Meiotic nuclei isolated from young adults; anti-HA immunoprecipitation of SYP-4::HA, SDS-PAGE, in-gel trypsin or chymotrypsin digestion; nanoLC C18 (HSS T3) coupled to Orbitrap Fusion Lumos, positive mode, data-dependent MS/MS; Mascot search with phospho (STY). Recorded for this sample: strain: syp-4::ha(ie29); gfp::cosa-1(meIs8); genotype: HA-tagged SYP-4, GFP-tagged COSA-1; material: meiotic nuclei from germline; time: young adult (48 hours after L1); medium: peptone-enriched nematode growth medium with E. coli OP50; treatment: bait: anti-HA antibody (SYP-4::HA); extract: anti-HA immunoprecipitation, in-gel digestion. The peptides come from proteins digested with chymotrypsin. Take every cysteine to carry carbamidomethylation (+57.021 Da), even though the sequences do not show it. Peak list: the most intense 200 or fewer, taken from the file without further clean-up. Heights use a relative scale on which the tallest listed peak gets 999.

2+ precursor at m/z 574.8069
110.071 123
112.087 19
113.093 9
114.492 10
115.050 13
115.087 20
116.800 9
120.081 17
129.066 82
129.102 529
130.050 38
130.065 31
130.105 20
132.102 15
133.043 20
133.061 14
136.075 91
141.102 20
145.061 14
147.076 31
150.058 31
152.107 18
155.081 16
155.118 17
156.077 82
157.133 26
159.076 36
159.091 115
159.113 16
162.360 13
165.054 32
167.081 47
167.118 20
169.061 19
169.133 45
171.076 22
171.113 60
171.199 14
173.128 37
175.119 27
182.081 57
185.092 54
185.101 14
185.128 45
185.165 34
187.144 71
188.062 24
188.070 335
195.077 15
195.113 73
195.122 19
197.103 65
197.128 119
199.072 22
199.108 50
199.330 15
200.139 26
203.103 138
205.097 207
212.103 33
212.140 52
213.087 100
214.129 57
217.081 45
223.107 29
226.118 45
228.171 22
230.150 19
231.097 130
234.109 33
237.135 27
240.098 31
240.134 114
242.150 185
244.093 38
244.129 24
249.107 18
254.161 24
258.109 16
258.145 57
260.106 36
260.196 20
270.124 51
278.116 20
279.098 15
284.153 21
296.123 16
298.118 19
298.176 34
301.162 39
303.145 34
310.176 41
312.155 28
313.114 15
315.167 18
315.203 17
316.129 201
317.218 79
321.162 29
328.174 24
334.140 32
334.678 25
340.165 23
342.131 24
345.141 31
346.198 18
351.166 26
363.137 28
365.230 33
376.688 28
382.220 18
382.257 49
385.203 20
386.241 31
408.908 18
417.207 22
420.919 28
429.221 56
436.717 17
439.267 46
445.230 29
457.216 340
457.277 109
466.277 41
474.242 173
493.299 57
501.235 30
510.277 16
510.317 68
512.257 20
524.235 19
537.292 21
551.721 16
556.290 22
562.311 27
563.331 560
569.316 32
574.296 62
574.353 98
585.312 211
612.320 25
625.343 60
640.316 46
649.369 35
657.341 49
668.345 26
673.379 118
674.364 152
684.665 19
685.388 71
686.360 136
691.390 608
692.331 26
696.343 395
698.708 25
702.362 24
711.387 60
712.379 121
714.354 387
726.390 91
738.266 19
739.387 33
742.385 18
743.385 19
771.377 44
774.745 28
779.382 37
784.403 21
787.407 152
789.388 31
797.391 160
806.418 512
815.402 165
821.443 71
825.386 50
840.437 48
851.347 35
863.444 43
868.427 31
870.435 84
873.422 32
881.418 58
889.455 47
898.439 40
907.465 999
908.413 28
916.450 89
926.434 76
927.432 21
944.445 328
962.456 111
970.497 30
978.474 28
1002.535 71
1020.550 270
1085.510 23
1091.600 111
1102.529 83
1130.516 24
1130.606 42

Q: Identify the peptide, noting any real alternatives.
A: GALTDQPRKY
Estimated probability: 99%
Also possible: -

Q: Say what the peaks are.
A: 907.465 y7+, 691.390 y5+, 563.331 y4+, 806.418 y6+, 1020.550 y8+, 242.150 b3+, 674.364 y5-NH3+, 136.075 Imm-Y, 129.066 b2+, 1002.535 y8-H2O+, 510.317 int QPRK, 182.081 y1+, 382.257 int PRK, 889.455 y7-H2O+, 310.176 y2+, 466.277 y3+, 789.388 y6-NH3+, 345.141 int TDQ, 445.230 y7-H2O++, 537.292 y9-H2O++, 112.087 Imm-R-NH3, 382.220 int QPR, 346.198 y5++

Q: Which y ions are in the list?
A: y1, y2, y3, y4, y5, y6, y7 and y8.